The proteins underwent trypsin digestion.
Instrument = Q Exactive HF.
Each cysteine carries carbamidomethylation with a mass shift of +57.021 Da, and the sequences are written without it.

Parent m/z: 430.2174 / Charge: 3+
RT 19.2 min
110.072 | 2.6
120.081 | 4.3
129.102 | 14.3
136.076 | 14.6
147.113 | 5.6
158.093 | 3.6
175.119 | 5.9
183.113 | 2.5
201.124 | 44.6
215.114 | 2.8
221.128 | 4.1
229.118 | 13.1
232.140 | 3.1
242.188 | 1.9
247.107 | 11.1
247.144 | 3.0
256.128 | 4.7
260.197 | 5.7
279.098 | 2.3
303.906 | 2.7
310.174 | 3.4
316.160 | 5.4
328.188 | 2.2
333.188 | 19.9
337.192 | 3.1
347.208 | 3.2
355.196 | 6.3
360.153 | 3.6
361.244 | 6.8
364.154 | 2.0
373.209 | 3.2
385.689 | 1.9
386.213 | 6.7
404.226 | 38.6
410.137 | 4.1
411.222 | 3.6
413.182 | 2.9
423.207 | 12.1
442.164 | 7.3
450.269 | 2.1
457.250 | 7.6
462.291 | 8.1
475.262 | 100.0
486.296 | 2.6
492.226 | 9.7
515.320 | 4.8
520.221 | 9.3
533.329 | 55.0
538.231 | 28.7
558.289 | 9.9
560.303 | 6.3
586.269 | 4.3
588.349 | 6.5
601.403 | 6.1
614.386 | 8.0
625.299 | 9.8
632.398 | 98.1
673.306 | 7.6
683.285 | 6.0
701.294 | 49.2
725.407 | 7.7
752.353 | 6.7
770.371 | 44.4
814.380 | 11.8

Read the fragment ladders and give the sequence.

The precursor appears at m/z 430.2174 with charge 3+; its neutral mass is 1287.630 Da.

The y-ion series, read from the C-terminus, with a start of 19.018 (water plus a proton):
y1 175.119: +156.101 = R
y2 232.140: +57.021 = G
y3 333.188: +101.048 = T
y4 404.226: +71.038 = A
y5 475.262: +71.036 = A
y6 588.349: +113.087 = L/I
Difference between MH+ and the last y ion: 700.29 = an unassigned stretch

The b series is read from the N-terminus and starts from a proton (1.007):
b(n) 423.207: +422.200 = an unassigned stretch
b(n) 538.231: +115.024 = D
b(n) 701.294: +163.063 = Y
b(n) 814.380: +113.086 = L/I

Partial sequence: (422.200 Da)DYLAATGR. Leu and Ile weigh the same, so both are written L.

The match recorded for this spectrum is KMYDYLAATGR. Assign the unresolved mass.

- KMY: calculated 422.199, observed 422.200
Calculated mass 1287.628 Da; observed 1287.630 Da.

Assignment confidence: 0.99
Fragment ions:
mz,ion
175.119,y1
232.140,y2
333.188,y3
404.226,y4
475.262,y5
588.349,y6
423.207,b3
538.231,b4
701.294,b5
814.380,b6
158.093,y1-17
215.114,y2-17
316.160,y3-17
386.213,y4-18
457.250,y5-18
520.221,b4-18
683.285,b5-18
673.306,a5
279.098,YD internal
410.137,MYD internal
442.164,YDY internal
136.076,Imm-Y